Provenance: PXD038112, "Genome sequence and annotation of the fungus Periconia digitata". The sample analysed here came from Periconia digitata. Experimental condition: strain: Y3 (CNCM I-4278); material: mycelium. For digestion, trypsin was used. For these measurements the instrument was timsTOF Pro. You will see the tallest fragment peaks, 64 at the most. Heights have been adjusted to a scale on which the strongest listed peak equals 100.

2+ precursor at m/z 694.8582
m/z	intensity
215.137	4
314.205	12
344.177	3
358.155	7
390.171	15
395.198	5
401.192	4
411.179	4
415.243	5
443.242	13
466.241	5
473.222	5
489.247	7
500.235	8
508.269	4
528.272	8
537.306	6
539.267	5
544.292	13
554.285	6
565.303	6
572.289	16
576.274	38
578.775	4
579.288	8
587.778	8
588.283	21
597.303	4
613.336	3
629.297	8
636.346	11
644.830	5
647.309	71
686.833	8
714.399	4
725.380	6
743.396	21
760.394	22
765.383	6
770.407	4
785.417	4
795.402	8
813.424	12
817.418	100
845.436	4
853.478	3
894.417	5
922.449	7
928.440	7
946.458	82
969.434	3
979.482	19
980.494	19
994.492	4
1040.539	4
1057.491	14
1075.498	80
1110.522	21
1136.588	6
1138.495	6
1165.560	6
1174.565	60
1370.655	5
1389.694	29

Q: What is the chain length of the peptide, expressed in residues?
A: A total of 13 residues.

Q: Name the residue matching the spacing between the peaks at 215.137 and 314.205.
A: The gap is 99.068, which matches valine (V), residue mass 99.068.

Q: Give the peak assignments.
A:
ion	m/z
y3	390.171
y4	489.247
y5	576.274
y6	647.309
y7	760.394
y8	817.418
y9	946.458
y10	1075.498
y11	1174.565
b2	215.137
b3	314.205
b4	443.242
b5	572.289
b8	813.424
b11	1136.588
y6-H2O	629.297
y9-H2O	928.440
y10-H2O	1057.491
y11-H2O++	578.775
b5-H2O	554.285
a5	544.292
int(ASVH)	395.198

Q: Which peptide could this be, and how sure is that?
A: TLVEEGLASVHAY
Reliability: almost certain, 99%

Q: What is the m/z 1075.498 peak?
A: m/z 1075.498 corresponds to y10, i.e. the last 10 residues (EEGLASVHAY), charge 1+.

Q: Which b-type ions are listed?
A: b2, b3, b4, b5, b8 and b11.